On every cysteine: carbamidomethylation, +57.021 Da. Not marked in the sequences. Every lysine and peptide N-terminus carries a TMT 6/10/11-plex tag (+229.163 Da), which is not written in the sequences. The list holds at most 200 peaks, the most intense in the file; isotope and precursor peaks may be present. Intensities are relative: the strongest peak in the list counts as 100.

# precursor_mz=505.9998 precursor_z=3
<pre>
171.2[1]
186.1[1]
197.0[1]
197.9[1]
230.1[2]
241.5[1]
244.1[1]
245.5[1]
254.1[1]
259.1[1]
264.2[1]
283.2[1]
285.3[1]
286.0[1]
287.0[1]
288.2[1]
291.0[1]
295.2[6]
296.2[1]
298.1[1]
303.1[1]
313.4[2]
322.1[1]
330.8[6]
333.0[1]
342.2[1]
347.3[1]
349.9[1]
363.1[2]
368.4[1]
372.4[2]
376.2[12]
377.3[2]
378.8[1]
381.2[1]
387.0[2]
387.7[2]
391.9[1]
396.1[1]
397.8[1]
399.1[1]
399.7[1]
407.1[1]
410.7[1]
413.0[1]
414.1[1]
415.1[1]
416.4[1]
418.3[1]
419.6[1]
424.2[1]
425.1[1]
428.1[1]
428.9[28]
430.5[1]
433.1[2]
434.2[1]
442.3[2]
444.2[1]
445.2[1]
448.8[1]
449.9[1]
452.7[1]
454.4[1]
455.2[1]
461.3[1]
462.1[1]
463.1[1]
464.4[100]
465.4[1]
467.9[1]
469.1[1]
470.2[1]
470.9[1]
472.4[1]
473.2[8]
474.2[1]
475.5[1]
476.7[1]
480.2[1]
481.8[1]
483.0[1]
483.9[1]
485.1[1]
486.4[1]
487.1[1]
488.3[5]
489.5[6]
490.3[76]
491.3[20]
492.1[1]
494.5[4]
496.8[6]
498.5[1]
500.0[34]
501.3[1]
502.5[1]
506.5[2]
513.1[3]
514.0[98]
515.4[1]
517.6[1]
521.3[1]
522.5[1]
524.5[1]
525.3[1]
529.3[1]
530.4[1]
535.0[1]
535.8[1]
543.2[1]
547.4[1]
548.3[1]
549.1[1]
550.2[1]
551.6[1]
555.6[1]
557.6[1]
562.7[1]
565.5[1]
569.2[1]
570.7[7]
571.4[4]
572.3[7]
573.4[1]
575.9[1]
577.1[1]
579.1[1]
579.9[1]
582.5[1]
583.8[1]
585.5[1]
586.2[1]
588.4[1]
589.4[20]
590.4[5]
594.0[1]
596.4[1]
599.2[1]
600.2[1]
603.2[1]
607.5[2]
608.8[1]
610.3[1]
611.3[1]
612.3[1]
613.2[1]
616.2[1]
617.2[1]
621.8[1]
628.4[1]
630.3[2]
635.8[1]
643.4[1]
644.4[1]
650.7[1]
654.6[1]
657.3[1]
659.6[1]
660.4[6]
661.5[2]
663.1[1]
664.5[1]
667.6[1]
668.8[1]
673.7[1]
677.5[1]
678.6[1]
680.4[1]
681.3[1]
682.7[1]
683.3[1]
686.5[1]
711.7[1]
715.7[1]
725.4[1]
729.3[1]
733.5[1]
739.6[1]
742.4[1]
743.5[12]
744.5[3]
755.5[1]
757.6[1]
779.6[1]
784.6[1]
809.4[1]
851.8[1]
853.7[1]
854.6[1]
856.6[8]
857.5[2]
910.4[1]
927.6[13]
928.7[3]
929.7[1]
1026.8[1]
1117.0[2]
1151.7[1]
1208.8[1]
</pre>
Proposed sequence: VLSTLLAVNK [secure]
Precursor mass error: -1.7 ppm; Matched intensity: 78%; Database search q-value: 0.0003; Order taken from the database: V1-S3
Peak annotations:
mz,ion
376.2,y1
490.3,y2
589.4,y3
295.2,y3 2+
660.4,y4
330.8,y4 2+
494.5,y7 2+
630.3,b4
743.5,b5
372.4,b5 2+
856.6,b6
428.9,b6 2+
927.6,b7
464.4,b7 2+
514.0,b8 2+
473.2,y2-NH3
572.3,y3-NH3
500.0,precursor-H2O 3+
377.3,y1 M+1
474.2,y2-NH3 M+1
491.3,y2 M+1
573.4,y3-NH3 M+1
590.4,y3 M+1
661.5,y4 M+1
744.5,b5 M+1
857.5,b6 M+1
928.7,b7 M+1

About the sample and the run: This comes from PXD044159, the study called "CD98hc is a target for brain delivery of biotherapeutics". The sample was prepared from Homo sapiens. The peptides come from proteins digested with trypsin. The instrument in this experiment was Orbitrap Fusion; ions were fragmented by CID. Fragments were measured at unit resolution, so match them within 0.5 m/z.